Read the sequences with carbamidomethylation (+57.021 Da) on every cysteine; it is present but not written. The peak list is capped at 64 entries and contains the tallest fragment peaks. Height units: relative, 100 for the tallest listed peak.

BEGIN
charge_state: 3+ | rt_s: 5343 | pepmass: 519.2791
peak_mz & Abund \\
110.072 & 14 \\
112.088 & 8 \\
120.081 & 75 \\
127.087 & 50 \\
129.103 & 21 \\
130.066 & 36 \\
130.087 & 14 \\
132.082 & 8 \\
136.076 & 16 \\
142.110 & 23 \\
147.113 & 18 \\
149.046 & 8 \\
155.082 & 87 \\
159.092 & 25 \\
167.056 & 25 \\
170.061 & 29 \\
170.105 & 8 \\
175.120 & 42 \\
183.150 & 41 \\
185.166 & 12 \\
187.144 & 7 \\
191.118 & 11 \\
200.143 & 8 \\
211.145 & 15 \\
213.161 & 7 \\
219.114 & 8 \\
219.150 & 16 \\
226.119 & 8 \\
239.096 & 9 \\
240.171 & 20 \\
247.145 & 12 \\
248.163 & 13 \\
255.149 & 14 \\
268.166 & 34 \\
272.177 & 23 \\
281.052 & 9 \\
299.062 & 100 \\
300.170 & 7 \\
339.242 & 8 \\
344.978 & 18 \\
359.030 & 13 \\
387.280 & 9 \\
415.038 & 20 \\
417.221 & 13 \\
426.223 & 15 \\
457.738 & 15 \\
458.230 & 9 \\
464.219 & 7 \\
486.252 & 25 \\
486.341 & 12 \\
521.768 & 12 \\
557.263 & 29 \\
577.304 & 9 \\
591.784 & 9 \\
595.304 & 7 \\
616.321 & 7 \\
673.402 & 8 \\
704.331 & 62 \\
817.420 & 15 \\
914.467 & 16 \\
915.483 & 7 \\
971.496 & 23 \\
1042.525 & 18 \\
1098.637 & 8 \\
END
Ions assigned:
155.082  b2
120.081  imm F
704.331  y5
127.087  a2
175.120  y1
183.150  PL-CO internal
268.166  b3
557.263  y4
486.252  y8^2
971.496  y8
240.171  a3
1042.525  y9
219.150  VF-CO internal
914.467  y7
457.738  y7^2
817.420  y6
211.145  PL internal
426.223  y3
110.072  imm H
247.145  VF internal
185.166  LV-CO internal
521.768  y9^2
191.118  FA-CO internal
219.114  FA internal
112.088  imm R-NH3
226.119  AGP internal
213.161  LV internal
595.304  y10^2
Leading candidate: GPLVFAGPIFMNHR
Assignment confidence: confident, 99%
Mods: none; Formula: C73H110N20O16S; Matched intensity: 55%; Backbone bonds with an ion: 11 of 13; Source protein: E3 ubiquitin-protein ligase MYCBP2 (MYCBP2, O75592); Location: 877-890; Neutral mass: 1554.815 Da; Stretches of unproven order: G1-P2, N12-H13

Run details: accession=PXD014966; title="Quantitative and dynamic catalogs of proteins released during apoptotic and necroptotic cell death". The analysed material came from Homo sapiens. The study maps proteins released by human myeloid cells undergoing TNF-induced apoptosis or necroptosis using label-free proteomics in time-course experiments. These runs are total proteomes of cells treated with vehicle, a caspase inhibitor, or TNF plus a SMAC mimetic for 1 to 7 hours. Sample details: time: 7 h; method: label-free. Peptides were generated by digestion with trypsin. Fragmentation | HCD.